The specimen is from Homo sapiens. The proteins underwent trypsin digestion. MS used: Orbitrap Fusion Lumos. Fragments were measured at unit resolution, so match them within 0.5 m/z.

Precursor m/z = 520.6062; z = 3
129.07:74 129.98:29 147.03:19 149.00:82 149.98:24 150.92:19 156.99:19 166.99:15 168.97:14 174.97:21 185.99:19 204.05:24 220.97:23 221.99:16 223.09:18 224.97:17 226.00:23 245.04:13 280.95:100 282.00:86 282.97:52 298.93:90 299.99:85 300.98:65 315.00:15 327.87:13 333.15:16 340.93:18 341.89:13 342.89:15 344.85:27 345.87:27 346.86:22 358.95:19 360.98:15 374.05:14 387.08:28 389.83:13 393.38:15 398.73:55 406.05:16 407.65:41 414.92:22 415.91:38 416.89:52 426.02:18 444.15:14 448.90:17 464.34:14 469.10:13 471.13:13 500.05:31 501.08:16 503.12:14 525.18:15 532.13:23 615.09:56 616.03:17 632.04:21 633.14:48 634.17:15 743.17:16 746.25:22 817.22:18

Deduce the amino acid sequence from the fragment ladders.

Taking the precursor at m/z 520.6062 with its charge of 3+, we get a neutral mass of 1558.797 Da.

y ions read from the C-terminal end; the starting point is water plus a proton (19.018):
y1 147.03: +128.01 = K/Q
y2 204.05: +57.02 = G
y3 333.15: +129.10 = E
y5 532.13: +198.98 = a gap consistent with A + K/Q
y6 633.14: +101.01 = T
y7 746.25: +113.11 = L/I
y8 817.22: +70.97 = A
From: last y ion; to: whole peptide (MH+); difference: 742.58 = a stretch of undetermined residues

Series: b; read from: N-terminus; start: a proton (1.007):
b ion 387.08: +386.07 = a stretch of undetermined residues
b ion 500.05: +112.97 = L/I
b ion 615.09: +115.04 = D
b ion 743.17: +128.08 = K/Q

Partial sequence: <386.07>LD(K/Q)ALT<198.98>EG(K/Q). Any L could be I.

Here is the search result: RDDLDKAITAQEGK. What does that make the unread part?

- RDD: calculated 386.155, observed 386.07
- AQ: calculated 199.096, observed 198.98
The whole peptide comes to 1558.795 Da, against 1558.797 measured.

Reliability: firm
Fragment matches: {"147.03": "y1 +K", "204.05": "y2 +G", "333.15": "y3 +E", "166.99": "y3++", "532.13": "y5 +AQ", "633.14": "y6 +T", "746.25": "y7 +I", "374.05": "y7++", "817.22": "y8 +A", "387.08": "b3 +RDD", "500.05": "b4 +L", "615.09": "b5 +D", "743.17": "b6 +K", "407.65": "b7++ +A", "185.99": "y2-H2O", "315.00": "y3-H2O", "398.73": "b7-H2O++", "129.07": "a1", "464.34": "b8++ or y9-H2O++", "616.03": "b5 iso1", "634.17": "y6 iso1"}